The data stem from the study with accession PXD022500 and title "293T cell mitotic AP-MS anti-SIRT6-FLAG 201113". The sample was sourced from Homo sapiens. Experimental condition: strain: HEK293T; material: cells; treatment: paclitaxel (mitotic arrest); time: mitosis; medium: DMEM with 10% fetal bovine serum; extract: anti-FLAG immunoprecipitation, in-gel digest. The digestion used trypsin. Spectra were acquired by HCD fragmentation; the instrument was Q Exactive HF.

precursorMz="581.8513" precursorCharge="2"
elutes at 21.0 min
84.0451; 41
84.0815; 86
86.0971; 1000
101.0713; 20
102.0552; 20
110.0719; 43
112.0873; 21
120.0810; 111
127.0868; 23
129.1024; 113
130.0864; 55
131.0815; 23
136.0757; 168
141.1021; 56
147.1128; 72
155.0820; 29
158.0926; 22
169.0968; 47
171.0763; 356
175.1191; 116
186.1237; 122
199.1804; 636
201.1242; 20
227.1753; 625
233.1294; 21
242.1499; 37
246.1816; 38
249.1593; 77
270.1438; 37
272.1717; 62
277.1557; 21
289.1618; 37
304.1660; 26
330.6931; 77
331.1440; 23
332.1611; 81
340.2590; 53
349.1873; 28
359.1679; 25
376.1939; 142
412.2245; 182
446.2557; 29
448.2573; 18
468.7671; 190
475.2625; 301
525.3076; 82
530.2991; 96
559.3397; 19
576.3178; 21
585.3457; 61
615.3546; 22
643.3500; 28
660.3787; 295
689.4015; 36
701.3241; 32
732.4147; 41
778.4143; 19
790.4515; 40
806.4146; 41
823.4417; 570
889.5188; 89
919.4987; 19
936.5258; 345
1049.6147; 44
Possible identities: {"LLIYK[+57.0215]VSNR": "highly likely, 90%"}
Mods: carbamidomethylation on K5; Chemical formula: C53H91N15O14; Calculated monoisotopic mass: 1161.6870 Da; Mass error: +0.9 ppm; Share of listed intensity explained: 71%; Protein: Probable non-functional immunoglobulin kappa variable 2D-24 (IGKV2D-24, A0A075B6R9); Position in protein: 71-79; Neutral mass: 1161.688 Da; Order taken from the database: none
Interpreted peaks:
Imm-L/I 86.10
Imm-R-NH3 112.09
Imm-Y 136.08
y1-NH3 158.09
y1 175.12
a2 199.18
b2 227.18
internal IY-CO 249.16
internal IY 277.16
y2 289.16
y5 2+ 330.69
b3 340.26
internal YK[+57.0215] 349.19
y3-NH3 359.17
y3 376.19
y6 2+ 412.22
internal YK[+57.0215]V 448.26
y7 2+ 468.77
y4 475.26
y8 2+ 525.31
y5-NH3 643.35
y5 660.38
y6-NH3 806.41
y6 823.44
y7-NH3 919.50
y7 936.53
y8 1049.61